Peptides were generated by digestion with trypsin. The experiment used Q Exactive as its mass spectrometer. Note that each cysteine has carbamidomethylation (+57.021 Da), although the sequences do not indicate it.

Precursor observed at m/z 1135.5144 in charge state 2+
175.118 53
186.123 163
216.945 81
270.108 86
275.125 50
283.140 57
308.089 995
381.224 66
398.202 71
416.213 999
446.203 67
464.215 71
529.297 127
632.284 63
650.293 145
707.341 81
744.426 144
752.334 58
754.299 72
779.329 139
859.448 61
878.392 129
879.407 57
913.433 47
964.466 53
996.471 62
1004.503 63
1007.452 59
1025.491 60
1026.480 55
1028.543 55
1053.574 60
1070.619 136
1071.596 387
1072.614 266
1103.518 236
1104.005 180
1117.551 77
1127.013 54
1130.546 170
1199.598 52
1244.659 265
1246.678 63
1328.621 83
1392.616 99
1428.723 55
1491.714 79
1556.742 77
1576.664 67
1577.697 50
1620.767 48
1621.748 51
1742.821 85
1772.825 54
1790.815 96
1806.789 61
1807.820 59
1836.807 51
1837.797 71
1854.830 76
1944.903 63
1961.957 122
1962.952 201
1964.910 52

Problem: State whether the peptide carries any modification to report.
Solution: Yes. Mods: oxidation on M10.

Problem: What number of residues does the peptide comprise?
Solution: It has 19 residues.

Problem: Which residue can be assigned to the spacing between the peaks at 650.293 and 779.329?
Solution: The step is 129.036; glutamate (E) has residue mass 129.043 and matches it.

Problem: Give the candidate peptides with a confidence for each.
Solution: YDGKWEVEEM[+15.9949]QDSKLPGDK (prob. 99%)

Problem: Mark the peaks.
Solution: 416.21 y4; 1103.52 parent-CH4SO++; 650.29 b5; 744.43 y7; 779.33 b6; 878.39 b7; 529.30 y5; 1392.62 y12; 1790.82 b15-CH4SO; 270.11 PGD internal; 1742.82 y15-CH4SO; 1491.71 y13; 1556.74 y14-CH4SO; 1854.83 b15; 398.20 y4-H2O; 464.22 b4; 1837.80 b15-NH3; 446.20 b4-H2O; 632.28 b5-H2O; 1944.90 b17-CH4SO; 996.47 y17++; 859.45 y8; 1806.79 y15; 1007.45 b8; 1127.01 parent-NH3++; 964.47 y17-CH4SO++; 1836.81 b15-H2O; 1620.77 y14

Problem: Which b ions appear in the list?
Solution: b4, b5, b6, b7, b8 and b15.

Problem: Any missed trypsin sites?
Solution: Count: 2. Location: after K4 and K14.